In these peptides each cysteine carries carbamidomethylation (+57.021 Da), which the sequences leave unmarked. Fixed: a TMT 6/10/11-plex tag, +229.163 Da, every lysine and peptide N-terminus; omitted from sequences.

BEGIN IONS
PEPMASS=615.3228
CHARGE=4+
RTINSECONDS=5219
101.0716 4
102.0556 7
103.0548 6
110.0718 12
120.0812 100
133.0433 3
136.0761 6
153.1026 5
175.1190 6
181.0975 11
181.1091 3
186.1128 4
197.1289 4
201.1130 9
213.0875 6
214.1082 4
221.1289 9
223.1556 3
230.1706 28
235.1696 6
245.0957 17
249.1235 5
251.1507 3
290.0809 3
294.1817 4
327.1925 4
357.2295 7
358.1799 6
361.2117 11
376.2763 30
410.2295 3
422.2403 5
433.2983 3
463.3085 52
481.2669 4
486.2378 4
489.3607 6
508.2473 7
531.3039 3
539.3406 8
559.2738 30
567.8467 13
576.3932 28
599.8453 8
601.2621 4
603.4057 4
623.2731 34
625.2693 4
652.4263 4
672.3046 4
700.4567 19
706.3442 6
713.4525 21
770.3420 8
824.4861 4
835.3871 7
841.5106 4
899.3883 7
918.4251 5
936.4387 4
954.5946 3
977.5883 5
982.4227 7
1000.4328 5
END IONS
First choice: MM[Oxidation]DFETFLPM[Oxidation]LQHISK
Conf.: high
Modifications: oxidation on M2 and oxidation on M10; Formula: C105[13C]8H178N22[15N]2O30S3; Theoretical neutral mass: 2457.2512 Da; Precursor error: +4.4 ppm; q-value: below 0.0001; From protein: Myosin light chain 3 (Myl3, P09542); Location: 117-132; Taxon: Mus musculus; Observed mass: 2457.262 Da; Order taken from the database: F7-L8, P9-M10
Ions assigned:
101.07	Imm-Q
102.06	Imm-E
110.07	Imm-H
120.08	Imm-F
221.13	int. TF-CO
223.16	y2-H2O++
230.17	whole tag
245.10	int. PM[Oxidation]
249.12	int. TF
251.15	int. HI
357.23	y4++
358.18	int. LPM[Oxidation]
361.21	b1+
376.28	y1+
463.31	y2+
486.24	int. PM[Oxidation]LQ
508.25	b2+
559.27	b3-CH4SO+
567.85	y8-CH4SO++
576.39	y3+
599.85	y8++
623.27	b3+
706.34	b4-CH4SO+
713.45	y4+
770.34	b4+
824.49	y5-NH3+
835.39	b5-CH4SO+
841.51	y5+
899.39	b5+
936.44	b6-CH4SO+
954.59	y6+
982.42	b6-H2O+
1000.43	b6+

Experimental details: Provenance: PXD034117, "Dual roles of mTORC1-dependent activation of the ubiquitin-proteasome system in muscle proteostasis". The biological source of the sample is Mus musculus. Experimental condition: material: skeletal muscle. The sample was digested using trypsin. MS/MS acquired on Q Exactive HF.